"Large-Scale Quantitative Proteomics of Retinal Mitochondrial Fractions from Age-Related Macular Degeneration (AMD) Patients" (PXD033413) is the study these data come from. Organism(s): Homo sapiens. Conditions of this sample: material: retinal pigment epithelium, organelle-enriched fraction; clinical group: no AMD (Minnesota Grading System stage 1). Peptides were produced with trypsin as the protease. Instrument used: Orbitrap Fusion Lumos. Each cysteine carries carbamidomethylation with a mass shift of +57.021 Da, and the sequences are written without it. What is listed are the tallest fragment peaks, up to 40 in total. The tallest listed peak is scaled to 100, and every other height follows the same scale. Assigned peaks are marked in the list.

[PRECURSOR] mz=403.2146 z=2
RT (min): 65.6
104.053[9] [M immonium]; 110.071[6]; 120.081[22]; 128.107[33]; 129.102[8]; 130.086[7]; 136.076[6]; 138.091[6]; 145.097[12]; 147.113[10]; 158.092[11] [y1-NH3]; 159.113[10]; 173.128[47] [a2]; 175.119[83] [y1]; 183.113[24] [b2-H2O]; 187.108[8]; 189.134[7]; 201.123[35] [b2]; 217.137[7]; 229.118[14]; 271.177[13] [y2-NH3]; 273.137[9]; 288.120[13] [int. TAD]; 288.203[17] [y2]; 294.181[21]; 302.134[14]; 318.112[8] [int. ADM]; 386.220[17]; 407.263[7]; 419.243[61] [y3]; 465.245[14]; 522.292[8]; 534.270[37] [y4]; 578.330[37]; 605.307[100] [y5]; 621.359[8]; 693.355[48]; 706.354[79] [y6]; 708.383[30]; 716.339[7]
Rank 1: VTADMIR
Match probability: 99%
Molecular formula: C33H60N10O11S
Precursor error: -2.1 ppm
Explained intensity: 59%
Protein match: NADH-cytochrome b5 reductase 1 (CYB5R1, Q9UHQ9)
Residues: 257-263
Termini: one end was not made by the enzyme
Order taken from the database: none